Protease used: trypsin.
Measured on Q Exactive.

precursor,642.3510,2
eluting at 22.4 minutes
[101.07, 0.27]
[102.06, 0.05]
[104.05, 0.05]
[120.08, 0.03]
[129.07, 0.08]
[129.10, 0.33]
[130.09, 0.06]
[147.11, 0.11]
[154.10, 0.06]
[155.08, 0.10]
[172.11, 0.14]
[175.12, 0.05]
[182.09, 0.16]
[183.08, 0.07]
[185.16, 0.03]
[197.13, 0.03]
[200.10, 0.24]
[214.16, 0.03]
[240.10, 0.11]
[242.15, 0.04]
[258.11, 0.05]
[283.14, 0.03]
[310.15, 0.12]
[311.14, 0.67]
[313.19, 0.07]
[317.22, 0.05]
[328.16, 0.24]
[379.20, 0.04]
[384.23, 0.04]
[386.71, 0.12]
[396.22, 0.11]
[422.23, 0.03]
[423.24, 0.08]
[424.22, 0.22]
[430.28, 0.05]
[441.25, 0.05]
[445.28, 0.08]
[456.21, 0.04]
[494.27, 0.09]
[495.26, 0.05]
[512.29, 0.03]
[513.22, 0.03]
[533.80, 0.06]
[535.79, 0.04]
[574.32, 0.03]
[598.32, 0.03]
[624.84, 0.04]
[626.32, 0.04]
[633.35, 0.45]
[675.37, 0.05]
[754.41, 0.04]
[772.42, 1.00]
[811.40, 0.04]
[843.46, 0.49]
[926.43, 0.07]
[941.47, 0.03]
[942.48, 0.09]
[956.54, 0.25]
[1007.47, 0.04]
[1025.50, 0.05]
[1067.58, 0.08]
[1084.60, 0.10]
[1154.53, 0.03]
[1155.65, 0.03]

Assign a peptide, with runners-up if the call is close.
{"QAQLAPTEQGLK": "99%"}

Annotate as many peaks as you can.
y1 at 147.11 | y3 at 317.22 | y4 at 445.28 | y5 at 574.32 | y6 at 675.37 | y7 at 772.42 | y7^2 at 386.71 | y8 at 843.46 | y8^2 at 422.23 | y9 at 956.54 | y10 at 1084.60 | b2 at 200.10 | b3 at 328.16 | b4 at 441.25 | b5 at 512.29 | y1-18 at 129.10 | y1-17 at 130.09 | y7-18 at 754.41 | y10-17 at 1067.58 | y10-18^2 at 533.80 | b2-18 at 182.09 | b2-17 at 183.08 | b3-18 at 310.15 | b3-17 at 311.14 | b4-18 at 423.24 | b4-17 at 424.22 | b5-18 at 494.27 | a1 at 101.07 | a2 at 172.11 | prec-18^2 at 633.35 | int. QL-28 at 214.16 | int. EQ-18 at 240.10 | int. QL at 242.15 | int. EQ at 258.11 | int. AQL at 313.19 | int. AQLA at 384.23 | int. PTEQ at 456.21 | int. PTEQG at 513.22 | int. PTEQGL at 626.32 | imm E at 102.06

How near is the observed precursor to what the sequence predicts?
We calculate m/z 642.3513, so the error is -0.5 ppm.

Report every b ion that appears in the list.
b2, b3, b4 and b5.

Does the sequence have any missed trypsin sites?
None were missed.

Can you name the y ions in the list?
y1, y3, y4, y5, y6, y7, y8, y9 and y10.